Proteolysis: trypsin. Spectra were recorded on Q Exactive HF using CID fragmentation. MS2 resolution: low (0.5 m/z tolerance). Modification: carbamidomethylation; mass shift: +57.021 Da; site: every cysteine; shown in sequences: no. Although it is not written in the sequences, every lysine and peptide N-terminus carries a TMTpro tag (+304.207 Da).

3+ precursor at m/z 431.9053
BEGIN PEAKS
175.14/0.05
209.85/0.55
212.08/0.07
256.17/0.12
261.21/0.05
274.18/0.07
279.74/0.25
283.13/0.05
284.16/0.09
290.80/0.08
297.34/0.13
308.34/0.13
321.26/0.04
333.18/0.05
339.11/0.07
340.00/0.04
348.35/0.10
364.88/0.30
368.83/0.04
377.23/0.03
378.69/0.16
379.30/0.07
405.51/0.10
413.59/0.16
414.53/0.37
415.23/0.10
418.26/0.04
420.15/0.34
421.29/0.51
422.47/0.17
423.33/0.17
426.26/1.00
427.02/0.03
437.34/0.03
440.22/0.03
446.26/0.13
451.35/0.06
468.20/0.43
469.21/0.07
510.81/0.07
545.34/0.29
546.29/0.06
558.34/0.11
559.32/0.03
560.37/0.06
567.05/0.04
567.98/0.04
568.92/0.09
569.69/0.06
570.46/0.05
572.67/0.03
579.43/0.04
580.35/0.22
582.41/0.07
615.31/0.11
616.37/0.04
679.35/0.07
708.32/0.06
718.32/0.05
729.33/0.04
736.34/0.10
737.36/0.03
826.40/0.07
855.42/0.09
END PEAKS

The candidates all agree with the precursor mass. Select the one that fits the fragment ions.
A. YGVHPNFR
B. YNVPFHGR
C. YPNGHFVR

Candidate C: YPNGHFVR. Matches (b and y ions) = 5 for A, 7 for B and 17 for C.

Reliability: 99%
Fragment matches: y1 at 175.14; y2-H2O at 256.17; y2 at 274.18; y4²⁺ at 279.74; y5²⁺ at 308.34; b4²⁺ at 368.83; y7²⁺ at 413.59; y3 at 421.29; y3 M+1 at 422.47; prec-H2O³⁺ at 426.26; b5²⁺ at 437.34; a1 at 440.22; b1 at 468.20; b1 M+1 at 469.21; b6²⁺ at 510.81; y4 at 558.34; y4 M+1 at 559.32; b7²⁺ at 560.37; y5 at 615.31; y5 M+1 at 616.37; b3 at 679.35; b4-H2O at 718.32; y6 at 729.33; b4 at 736.34; b4 M+1 at 737.36; y7 at 826.40; b5-H2O at 855.42